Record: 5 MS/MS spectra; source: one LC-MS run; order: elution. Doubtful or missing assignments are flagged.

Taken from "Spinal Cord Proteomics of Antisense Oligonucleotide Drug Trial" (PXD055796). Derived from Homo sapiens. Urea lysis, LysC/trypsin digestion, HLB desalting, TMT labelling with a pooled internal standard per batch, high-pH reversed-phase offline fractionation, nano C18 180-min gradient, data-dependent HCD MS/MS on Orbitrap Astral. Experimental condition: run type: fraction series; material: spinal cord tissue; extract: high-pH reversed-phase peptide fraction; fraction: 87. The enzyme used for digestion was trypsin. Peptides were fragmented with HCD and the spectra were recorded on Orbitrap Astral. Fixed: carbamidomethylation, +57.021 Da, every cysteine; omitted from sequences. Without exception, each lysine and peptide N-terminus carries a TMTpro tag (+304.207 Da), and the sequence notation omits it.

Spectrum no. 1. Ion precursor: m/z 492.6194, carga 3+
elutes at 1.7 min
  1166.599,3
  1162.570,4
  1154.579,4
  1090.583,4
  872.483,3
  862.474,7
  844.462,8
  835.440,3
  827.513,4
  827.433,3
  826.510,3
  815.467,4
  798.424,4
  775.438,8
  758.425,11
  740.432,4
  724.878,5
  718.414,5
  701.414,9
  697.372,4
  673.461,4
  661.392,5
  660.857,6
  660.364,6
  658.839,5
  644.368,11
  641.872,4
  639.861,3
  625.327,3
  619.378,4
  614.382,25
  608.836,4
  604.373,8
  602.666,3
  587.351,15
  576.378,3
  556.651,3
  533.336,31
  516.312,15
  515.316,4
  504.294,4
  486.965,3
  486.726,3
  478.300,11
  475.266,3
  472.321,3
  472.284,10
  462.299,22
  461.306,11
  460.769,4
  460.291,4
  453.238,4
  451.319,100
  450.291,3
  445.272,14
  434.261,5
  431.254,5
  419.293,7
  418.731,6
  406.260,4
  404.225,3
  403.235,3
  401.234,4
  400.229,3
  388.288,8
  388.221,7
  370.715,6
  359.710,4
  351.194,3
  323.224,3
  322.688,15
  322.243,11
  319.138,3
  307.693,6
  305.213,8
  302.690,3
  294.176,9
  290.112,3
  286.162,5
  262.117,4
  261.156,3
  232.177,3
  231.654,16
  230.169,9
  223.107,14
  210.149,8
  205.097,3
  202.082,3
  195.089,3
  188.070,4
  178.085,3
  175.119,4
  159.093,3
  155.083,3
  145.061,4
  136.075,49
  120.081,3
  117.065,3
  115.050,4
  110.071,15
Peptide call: ERANSYK
Reliability: 60%
Explained peaks:
m/z 136.08: immonium Y
m/z 305.21: intact tag
m/z 307.69: y2^2+
m/z 322.69: b3-NH3^2+
m/z 388.22: b4^2+
m/z 406.26: a1
m/z 434.26: b1
m/z 451.32: y1
m/z 614.38: y2
m/z 644.37: b3-NH3
m/z 661.39: b3
m/z 701.41: y3
m/z 775.44: b4
m/z 798.42: y4-NH3
m/z 815.47: y4
m/z 844.46: b5-H2O
m/z 862.47: b5

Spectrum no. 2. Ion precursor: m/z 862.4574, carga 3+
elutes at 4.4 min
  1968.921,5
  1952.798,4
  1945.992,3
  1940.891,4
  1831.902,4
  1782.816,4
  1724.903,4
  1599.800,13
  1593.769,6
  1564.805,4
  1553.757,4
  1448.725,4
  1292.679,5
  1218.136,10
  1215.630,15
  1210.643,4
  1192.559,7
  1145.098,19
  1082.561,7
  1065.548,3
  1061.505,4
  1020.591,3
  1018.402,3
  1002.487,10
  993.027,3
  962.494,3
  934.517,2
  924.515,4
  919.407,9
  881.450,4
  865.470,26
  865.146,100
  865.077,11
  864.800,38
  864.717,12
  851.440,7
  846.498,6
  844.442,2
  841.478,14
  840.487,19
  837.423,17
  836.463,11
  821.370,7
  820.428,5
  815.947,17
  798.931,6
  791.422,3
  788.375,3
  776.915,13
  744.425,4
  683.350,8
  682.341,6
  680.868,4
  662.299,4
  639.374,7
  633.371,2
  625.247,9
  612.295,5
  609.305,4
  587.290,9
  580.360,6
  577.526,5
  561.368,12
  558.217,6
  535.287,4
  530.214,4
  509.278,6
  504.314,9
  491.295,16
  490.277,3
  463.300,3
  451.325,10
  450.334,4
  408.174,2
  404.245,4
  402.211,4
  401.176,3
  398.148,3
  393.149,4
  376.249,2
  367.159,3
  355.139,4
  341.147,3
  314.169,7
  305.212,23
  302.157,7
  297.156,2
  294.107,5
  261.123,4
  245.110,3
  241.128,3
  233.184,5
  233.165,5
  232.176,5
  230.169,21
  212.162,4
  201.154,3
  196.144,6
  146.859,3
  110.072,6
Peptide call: not identified

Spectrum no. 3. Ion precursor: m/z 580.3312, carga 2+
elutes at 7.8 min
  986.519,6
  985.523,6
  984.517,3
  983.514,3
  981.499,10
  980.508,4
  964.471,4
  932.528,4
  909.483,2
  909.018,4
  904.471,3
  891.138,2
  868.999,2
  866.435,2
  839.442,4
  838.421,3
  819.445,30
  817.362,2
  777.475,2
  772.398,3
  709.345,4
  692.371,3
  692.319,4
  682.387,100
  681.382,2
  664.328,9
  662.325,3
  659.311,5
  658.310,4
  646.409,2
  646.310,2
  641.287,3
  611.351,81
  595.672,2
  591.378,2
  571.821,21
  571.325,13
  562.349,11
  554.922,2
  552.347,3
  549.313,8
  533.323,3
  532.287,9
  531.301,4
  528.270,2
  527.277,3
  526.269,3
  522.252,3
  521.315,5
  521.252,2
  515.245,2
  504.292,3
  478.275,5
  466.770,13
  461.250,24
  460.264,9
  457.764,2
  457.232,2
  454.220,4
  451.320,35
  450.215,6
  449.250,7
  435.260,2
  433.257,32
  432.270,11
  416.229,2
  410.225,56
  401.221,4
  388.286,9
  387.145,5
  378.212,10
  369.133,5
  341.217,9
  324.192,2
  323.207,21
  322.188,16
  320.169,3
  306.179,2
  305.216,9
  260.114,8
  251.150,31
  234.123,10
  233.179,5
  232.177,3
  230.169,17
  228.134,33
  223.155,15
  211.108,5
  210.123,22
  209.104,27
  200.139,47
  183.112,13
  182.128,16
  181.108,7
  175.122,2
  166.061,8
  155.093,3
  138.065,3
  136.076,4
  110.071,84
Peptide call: not identified

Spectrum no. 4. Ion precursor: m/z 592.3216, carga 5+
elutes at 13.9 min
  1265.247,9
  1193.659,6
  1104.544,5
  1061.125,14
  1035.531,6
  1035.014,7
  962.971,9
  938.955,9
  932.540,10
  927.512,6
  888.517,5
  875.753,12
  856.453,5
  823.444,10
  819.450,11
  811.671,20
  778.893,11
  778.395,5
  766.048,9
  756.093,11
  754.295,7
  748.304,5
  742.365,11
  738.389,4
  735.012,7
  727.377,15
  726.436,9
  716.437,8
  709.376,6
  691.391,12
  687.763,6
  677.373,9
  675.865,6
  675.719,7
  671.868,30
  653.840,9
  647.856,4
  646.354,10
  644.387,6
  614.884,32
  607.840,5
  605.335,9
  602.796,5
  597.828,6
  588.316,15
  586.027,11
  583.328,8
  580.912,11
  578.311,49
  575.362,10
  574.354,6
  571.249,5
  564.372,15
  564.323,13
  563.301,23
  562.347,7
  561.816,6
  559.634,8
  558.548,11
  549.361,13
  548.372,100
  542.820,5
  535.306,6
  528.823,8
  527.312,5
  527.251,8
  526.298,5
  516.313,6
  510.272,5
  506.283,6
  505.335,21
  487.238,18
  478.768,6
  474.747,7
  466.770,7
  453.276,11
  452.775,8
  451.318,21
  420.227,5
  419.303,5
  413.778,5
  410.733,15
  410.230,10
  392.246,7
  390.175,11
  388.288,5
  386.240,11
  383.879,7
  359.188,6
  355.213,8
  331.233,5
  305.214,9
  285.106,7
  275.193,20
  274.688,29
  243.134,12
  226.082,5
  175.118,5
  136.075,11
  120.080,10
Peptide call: SLEGQEGLRQLIFHVTCSM(ox)K
Reliability: 80%
Explained peaks:
m/z 120.08: immonium F
m/z 305.21: intact tag
m/z 392.25: b1
m/z 451.32: y1
m/z 505.34: b2
m/z 691.39: b4
m/z 819.45: b5

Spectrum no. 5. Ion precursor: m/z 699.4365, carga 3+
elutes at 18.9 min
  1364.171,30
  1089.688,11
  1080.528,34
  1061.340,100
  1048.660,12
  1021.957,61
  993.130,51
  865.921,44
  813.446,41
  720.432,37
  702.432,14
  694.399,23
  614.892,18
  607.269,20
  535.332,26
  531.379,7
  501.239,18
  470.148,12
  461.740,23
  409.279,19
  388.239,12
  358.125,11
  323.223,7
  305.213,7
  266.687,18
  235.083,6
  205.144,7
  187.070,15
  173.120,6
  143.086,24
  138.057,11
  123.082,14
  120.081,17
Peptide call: unassigned